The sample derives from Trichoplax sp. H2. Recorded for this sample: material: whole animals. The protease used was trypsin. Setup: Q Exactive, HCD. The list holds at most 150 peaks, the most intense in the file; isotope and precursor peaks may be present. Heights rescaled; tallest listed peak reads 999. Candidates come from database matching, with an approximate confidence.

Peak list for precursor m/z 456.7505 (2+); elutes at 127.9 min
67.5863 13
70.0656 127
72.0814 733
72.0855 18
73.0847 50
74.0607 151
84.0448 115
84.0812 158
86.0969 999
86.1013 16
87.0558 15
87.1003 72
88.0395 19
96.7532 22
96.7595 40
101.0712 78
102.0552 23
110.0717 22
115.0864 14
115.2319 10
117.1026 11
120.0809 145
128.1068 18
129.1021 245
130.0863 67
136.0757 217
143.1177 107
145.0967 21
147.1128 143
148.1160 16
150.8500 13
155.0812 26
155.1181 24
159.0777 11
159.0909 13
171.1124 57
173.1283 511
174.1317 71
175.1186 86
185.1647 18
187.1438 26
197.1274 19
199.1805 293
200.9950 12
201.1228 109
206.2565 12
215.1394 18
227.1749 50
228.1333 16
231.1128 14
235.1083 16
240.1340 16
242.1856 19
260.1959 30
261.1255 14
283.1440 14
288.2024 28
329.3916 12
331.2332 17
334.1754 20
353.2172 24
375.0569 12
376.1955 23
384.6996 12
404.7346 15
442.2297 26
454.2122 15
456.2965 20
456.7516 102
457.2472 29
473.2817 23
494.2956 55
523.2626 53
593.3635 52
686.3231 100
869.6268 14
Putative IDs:
1. LIYFNSR (confidence 0.80)
Identified fragments: immonium L/I 86.10, a2 199.18, immonium Y 136.08, immonium F 120.08, prec++ 456.75, y5 686.32, y1 175.12, immonium L/I isotope 87.10, y4 523.26, b2 227.17, y3 376.20, immonium N 87.06